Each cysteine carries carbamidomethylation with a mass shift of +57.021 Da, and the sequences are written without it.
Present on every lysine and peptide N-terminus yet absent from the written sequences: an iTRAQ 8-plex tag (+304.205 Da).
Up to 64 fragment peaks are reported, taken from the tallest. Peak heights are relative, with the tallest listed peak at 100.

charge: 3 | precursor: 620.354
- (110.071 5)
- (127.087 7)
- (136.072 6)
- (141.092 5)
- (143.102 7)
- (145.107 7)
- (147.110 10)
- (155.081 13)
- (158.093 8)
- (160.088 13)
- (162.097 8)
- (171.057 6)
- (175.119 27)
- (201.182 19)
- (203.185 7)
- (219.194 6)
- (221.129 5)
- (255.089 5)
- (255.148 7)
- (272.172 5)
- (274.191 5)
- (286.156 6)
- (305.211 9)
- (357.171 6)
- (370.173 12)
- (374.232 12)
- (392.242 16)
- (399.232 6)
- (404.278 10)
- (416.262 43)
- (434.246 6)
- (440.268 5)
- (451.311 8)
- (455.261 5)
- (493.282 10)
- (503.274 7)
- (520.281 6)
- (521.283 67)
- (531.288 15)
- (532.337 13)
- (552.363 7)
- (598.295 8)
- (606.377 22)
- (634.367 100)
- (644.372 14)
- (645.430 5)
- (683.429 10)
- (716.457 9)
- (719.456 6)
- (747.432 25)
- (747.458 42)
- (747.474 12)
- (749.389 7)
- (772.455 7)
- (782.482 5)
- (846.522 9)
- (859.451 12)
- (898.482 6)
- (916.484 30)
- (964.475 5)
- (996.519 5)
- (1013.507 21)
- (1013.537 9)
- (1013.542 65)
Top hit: SELLVPGSQLDLGAR (very high, 99%)
Modified residues: only the fixed ones | Monoisotopic mass: 1858.0467 Da | Intensity explained: 53% | Bonds covered: 10 of 14 | Source protein: Processing of 1, ribonuclease P/MRP family, (S. cerevisiae) (Pop1, Q8K205) | Order taken from the database: G7-Q9, L12-A14
Matched peaks: internal-PG-CO 127.087, internal-PG 155.081, y1-NH3 158.093, y1 175.119, tag ion 305.211, internal-PGSQ 370.173, b1 392.242, y4-NH3 399.232, y4 416.262, b2-H2O 503.274, b2 521.283, y5 531.288, a3 606.377, b3 634.367, y6 644.372, a4 719.456, b4 747.458, b5 846.522, y9-H2O 898.482, y9 916.484, y10-NH3 996.519, y10 1013.537

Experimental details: Sample species: Mus musculus. The sample: material: cultured fibroblast cells; time: 24 h treatment; medium: DMEM with 10% fetal bovine serum; mixed in run: normal NIH-3T3 and Ras-transformed NIH-3T3 cells treated with vehicle (DMSO), geldanamycin, PU-H71 or pochoxime A. Proteins were cut into peptides with trypsin. Data acquired on TripleTOF 5600.